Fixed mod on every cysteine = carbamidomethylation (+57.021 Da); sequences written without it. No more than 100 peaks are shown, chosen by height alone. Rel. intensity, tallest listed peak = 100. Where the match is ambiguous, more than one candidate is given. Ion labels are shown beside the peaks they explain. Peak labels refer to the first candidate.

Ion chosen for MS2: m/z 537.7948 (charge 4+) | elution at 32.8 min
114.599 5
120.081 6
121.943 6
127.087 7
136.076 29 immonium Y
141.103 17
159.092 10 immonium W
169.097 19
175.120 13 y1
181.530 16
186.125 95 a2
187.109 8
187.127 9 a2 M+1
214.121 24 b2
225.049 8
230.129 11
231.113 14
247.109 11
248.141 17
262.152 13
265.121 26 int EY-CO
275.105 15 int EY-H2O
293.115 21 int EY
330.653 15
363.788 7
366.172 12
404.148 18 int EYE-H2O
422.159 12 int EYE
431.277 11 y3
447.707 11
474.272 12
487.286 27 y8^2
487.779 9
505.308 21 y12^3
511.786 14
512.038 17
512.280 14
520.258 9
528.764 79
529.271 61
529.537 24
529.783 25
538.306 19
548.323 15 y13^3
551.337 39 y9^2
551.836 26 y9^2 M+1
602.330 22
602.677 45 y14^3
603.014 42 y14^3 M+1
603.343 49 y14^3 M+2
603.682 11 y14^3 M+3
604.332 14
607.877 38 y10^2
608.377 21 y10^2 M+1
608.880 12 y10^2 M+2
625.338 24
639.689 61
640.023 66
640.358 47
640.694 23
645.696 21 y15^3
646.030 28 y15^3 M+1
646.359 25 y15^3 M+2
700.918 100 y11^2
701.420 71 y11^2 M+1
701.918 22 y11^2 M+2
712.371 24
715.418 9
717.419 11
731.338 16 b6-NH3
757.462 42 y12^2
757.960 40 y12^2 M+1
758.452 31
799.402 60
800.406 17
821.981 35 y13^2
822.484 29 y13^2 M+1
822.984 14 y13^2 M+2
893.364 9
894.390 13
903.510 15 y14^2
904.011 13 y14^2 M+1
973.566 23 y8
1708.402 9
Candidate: NVEYEIWLKSKQAQQKR [firm, 99%]
Modifications: none
Molecular formula: C96H154N28O28
Theoretical neutral mass: 2147.1487 Da
Intensity explained: 55%
Bonds covered: 10 of 16
Protein: OTU domain-containing protein 4 (OTUD4, Q01804)
Organism: Homo sapiens
Order taken from the database: N1-V2, S10-Q14, Q15-K16
Probably co-isolated: QFSSSYLSR/2 at m/z 537.76, with 262.152 (y2), 538.306 (y4), 625.338 (y5), 712.371 (y6), 799.402 (y7)

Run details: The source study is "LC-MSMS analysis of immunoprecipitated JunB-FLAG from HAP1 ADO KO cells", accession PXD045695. Sample organism: Homo sapiens. Conditions of this sample: strain: HAP1; material: cells; genotype: ADO knockout, transfected with JUNB-FLAG plasmid; health: chronic myelogenous leukemia derived cell line; treatment: non-targeting control siRNA; dose: 25 nM siRNA; medium: IMDM; extract: JUNB-FLAG immunoprecipitation (Flag-Trap), Arg-C digest. MS2 spectra: HCD, acquired on Orbitrap Eclipse.